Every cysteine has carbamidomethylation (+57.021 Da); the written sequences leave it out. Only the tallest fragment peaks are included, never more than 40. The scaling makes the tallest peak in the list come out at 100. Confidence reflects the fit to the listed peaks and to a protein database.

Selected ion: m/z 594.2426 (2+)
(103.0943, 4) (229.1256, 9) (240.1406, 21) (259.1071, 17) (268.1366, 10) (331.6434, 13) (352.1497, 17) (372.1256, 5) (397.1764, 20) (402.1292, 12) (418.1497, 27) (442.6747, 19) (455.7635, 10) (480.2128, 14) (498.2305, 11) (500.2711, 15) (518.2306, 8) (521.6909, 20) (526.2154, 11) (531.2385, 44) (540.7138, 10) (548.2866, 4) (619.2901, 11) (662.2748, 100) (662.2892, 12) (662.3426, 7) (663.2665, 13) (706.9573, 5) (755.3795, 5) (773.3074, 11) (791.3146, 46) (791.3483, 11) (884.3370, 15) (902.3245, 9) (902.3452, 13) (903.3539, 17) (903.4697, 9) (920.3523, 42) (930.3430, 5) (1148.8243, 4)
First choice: (-17.03)-QGVEEMLY(+79.97)R
Match confidence: secure
Modified residues: cyclisation to pyroglutamate on the N-terminus and phosphorylation on Y8
Chemical formula: C48H75N12O19PS
Bond coverage: 5 of 8
Protein's organism: Homo sapiens
Observed mass: 1186.471 Da
Matched peaks:
m/z 662.2748: y4
m/z 791.3146: y5
m/z 531.2385: y3
m/z 920.3523: y6
m/z 418.1497: y2
m/z 397.1764: b4
m/z 902.3452: y6-H2O
m/z 331.6434: y4++
m/z 526.2154: b5
m/z 773.3074: y5-H2O

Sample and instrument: Derived from Homo sapiens. Recorded for this sample: strain: HEK293T; material: cell lysate; extract: TiO2 phosphopeptide enrichment. Digestion: trypsin.